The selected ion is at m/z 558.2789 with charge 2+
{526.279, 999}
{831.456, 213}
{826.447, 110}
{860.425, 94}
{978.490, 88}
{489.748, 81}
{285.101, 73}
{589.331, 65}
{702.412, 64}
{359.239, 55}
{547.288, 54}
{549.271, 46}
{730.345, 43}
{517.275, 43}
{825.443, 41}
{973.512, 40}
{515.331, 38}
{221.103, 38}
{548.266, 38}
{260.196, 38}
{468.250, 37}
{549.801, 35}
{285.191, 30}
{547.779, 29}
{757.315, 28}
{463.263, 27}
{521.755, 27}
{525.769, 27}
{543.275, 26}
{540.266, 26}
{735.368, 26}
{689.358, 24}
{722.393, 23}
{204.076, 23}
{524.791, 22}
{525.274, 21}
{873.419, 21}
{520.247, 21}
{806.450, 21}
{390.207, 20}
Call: HM(ox)EITEAIR, 0.99
Mods: oxidation on M2
Molecular formula: C46H78N14O16S
Error: -0.8 ppm
Intensity explained: 63%
Bonds covered: 5 of 8
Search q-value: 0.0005
Precursor neutral mass: 1114.543 Da
Order not shown by the fragments: T5-E6, A7-R9
Annotated peaks: 359.239 = y3 +AIR | 589.331 = y5 +TE | 702.412 = y6 +I | 831.456 = y7 +E | 978.490 = y8 +M(ox) | 489.748 = y8 2+ | 285.101 = b2 +HM(ox) | 757.315 = b6 | 221.103 = b2-CH4SO | 526.279 = p-CH4SO 2+ | 549.271 = p-H2O 2+

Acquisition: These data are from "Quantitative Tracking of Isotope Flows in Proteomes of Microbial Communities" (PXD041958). The sample: organism: acid mine drainage microbial community; material: biofilm; time: time point 0; setting: laboratory bioreactor, 40 °C, aerobic. Digestion protease: trypsin. The mass spectrometer used was LTQ Orbitrap Velos, with CID as the fragmentation method.